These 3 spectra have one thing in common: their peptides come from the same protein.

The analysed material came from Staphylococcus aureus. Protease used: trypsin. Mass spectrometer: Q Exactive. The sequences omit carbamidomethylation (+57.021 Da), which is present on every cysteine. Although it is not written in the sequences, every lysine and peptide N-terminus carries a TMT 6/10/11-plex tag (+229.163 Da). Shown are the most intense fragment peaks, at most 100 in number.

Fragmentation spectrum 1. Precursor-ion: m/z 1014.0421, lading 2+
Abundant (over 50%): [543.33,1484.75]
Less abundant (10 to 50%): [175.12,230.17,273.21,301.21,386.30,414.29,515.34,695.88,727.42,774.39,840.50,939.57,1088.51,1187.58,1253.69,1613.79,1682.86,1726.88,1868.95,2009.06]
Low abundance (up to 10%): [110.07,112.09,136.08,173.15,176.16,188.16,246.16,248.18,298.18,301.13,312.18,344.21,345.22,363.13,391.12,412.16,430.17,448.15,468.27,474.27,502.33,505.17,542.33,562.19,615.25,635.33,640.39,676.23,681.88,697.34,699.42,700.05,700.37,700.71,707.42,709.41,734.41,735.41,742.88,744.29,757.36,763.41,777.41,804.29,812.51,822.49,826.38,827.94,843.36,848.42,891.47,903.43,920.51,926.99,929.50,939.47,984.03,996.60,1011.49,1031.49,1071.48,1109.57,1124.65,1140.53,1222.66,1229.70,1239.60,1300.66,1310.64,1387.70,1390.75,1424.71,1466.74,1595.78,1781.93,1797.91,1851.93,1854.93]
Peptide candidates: {"ALEPSIVGQEHYEVAR": 0.99}
What each peak is: y1+ = 175.12, y2+ = 246.16, y3+ = 345.22, y4+ = 474.27, y6+ = 774.39, y7+ = 903.43, y8+ = 1031.49, y9+ = 1088.51, y10+ = 1187.58, y11+ = 1300.66, y12+ = 1387.70, y13+ = 1484.75, y13++ = 742.88, y14+ = 1613.79, y15+ = 1726.88, b1+ = 301.21, b2+ = 414.29, b3+ = 543.33, b4+ = 640.39, b5+ = 727.42, b6+ = 840.50, b7+ = 939.57, b8+ = 996.60, b9+ = 1124.65, b10+ = 1253.69, b11+ = 1390.75, b11++ = 695.88, b12++ = 777.41, b13+ = 1682.86, b14+ = 1781.93, b14++ = 891.47, b15++ = 926.99, y6-NH3+ = 757.36, y9-NH3+ = 1071.48, y13-H2O+ = 1466.74, y14-H2O+ = 1595.78, b5-H2O+ = 709.41, b6-H2O+ = 822.49, a1+ = 273.21, a2+ = 386.30, a3+ = 515.34, a5+ = 699.42, a6+ = 812.51, internal-PSI = 298.18, internal-HY = 301.13, internal-EHY-H2O = 412.16, internal-EHY = 430.17, imm(H) = 110.07, imm(R-NH3) = 112.09, imm(Y) = 136.08, cleaved tag = 230.17

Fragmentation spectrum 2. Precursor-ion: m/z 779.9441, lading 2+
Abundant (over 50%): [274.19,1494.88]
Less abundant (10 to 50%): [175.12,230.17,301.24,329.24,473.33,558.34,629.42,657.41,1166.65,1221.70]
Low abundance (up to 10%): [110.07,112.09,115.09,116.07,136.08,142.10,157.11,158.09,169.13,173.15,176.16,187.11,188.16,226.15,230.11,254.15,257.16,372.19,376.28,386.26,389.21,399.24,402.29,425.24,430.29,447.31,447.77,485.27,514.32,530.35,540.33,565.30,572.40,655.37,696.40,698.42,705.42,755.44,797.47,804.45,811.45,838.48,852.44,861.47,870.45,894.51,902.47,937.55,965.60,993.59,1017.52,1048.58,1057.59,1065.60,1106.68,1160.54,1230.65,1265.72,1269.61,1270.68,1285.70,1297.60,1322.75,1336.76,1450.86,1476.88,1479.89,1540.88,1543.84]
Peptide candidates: {"VTQVM[Oxidation]GPVIDVR": 0.99}
What each peak is: y1+ = 175.12, y2+ = 274.19, y3+ = 389.21, y6+ = 698.42, y7+ = 755.44, y8+ = 902.47, y11+ = 1230.65, b1+ = 329.24, b2+ = 430.29, b3+ = 558.34, b4+ = 657.41, b5+ = 804.45, b6+ = 861.47, b8+ = 1057.59, b10+ = 1285.70, y1-H2O+ = 157.11, y1-NH3+ = 158.09, y2-NH3+ = 257.16, y3-NH3+ = 372.19, y4-NH3+ = 485.27, y8-CH4SO+ = 838.48, y9-CH4SO+ = 937.55, y10-CH4SO+ = 1065.60, y11-CH4SO+ = 1166.65, b3-H2O+ = 540.33, b6-CH4SO+ = 797.47, b8-CH4SO+ = 993.59, b9-CH4SO+ = 1106.68, b10-CH4SO+ = 1221.70, a1+ = 301.24, a2+ = 402.29, a3+ = 530.35, a4+ = 629.42, internal-TQ = 230.11, internal-GPV = 254.15, internal-PVID = 425.24, imm(R-NH3) = 112.09, cleaved tag = 230.17

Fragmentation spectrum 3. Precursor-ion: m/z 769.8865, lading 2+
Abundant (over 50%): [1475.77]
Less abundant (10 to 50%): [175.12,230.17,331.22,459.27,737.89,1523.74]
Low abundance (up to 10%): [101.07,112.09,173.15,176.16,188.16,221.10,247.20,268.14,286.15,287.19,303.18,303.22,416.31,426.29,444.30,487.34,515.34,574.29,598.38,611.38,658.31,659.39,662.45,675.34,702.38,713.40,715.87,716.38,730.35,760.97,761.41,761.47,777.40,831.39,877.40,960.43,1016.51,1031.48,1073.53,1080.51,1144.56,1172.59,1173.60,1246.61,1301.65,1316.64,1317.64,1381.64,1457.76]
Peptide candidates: {"TIAM[Oxidation]DSTDGVQR": 0.99}
What each peak is: y1+ = 175.12, y2+ = 303.18, y4+ = 459.27, y5+ = 574.29, y6+ = 675.34, y8+ = 877.40, b1+ = 331.22, b2+ = 444.30, b3+ = 515.34, b5+ = 777.40, b8+ = 1080.51, y2-NH3+ = 286.15, y6-NH3+ = 658.31, y9-CH4SO+ = 960.43, y10-CH4SO+ = 1031.48, y11-CH4SO+ = 1144.56, b2-H2O+ = 426.29, b4-CH4SO+ = 598.38, b5-CH4SO+ = 713.40, b8-CH4SO+ = 1016.51, b9-CH4SO+ = 1073.53, b10-CH4SO+ = 1172.59, a1+ = 303.22, a2+ = 416.31, a3+ = 487.34, precursor-CH4SO++ = 737.89, imm(Q) = 101.07, imm(R-NH3) = 112.09, cleaved tag = 230.17

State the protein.
ATP synthase subunit beta (atpD, P63679).

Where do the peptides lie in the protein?
VTQVMGPVIDVR (6-17), TIAMDSTDGVQR (58-69), ALEPSIVGQEHYEVAR (350-365).

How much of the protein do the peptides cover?
Coverage 9% (40/470 residues).